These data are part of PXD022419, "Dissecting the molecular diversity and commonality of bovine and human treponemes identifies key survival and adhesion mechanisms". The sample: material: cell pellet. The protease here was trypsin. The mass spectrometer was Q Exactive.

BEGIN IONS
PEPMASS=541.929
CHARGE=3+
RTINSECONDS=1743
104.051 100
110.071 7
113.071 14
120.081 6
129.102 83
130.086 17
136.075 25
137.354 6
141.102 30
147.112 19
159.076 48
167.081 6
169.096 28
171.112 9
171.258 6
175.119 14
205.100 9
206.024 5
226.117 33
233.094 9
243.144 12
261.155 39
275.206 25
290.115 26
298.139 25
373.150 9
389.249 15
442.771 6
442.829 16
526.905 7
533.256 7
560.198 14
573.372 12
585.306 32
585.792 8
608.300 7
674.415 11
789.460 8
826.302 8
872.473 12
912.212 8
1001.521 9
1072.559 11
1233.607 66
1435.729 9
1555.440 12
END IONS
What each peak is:
104.051	Imm-M
129.102	y1-H2O
1233.607	y11
159.076	b2
141.102	int. PA-CO
169.096	int. PA
290.115	b3
275.206	y2
298.139	int. PAE
147.112	y1
130.086	y1-NH3
389.249	y3
560.198	int. PAEM[Oxidation]D
573.372	y5
243.144	int. NK
674.415	y6
1072.559	y10-CH4SO
233.094	int. MT
1001.521	y9-CH4SO
373.150	b4-H2O
205.100	int. MT-CO
608.300	y11-H2O++
Proposed sequence: TGMTPAEM[Oxidation]DTALNKK 99%
Modifications: oxidation on M8 | Calculated monoisotopic mass: 1622.7644 Da | Bond coverage: 8 of 14 | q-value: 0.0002 | Source protein: Acetate kinase (ackA, A0AA87TG05) | Protein positions: 257-271 | Residues the ladder does not order: T1-G2, P5-D9, A11-L12